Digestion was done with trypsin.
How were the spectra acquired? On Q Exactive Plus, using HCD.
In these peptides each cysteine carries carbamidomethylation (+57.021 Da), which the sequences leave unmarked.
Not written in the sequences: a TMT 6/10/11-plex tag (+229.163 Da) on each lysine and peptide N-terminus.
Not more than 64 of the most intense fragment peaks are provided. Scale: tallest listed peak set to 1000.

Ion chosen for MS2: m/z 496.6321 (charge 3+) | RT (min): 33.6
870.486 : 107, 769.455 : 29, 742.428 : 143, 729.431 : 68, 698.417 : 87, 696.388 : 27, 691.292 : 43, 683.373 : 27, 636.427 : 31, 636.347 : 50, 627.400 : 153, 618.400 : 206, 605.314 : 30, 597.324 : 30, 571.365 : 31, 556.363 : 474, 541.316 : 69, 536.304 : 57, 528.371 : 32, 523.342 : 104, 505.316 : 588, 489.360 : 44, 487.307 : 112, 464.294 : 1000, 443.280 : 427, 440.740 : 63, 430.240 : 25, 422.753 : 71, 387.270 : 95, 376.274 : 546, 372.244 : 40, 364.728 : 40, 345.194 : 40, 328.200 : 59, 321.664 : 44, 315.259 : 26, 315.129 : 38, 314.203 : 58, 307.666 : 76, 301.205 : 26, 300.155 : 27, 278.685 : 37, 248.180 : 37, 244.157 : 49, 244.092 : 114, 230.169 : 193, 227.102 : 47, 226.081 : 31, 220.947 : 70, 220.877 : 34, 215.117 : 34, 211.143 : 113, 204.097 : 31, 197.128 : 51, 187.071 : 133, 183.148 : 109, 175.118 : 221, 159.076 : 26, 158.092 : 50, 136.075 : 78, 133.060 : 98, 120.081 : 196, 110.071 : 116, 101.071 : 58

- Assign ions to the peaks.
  [(376.274, "y1 +K"), (505.316, "y2 +E"), (618.400, "y3 +L"), (301.205, "b1 +A"), (372.244, "b2 +A"), (443.280, "b3 +A"), (556.363, "b4 +I"), (627.400, "b5 +A"), (742.428, "b6 +D"), (870.486, "b7 +Q"), (487.307, "y2-18"), (244.157, "y2-18^2"), (729.431, "y4-17"), (364.728, "y4-18^2"), (528.371, "a4"), (159.076, "internal-AD-28"), (187.071, "internal-AD"), (244.092, "internal-DQ"), (300.155, "internal-IAD"), (315.129, "internal-ADQ"), (101.071, "immonium Q"), (230.169, "cleaved tag")]

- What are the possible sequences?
  AAAIADQLEK [confident]

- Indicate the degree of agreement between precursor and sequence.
  Taking 496.6326 as the calculated m/z, the error equals -1.1 ppm.

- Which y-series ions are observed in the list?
  y1, y2 and y3.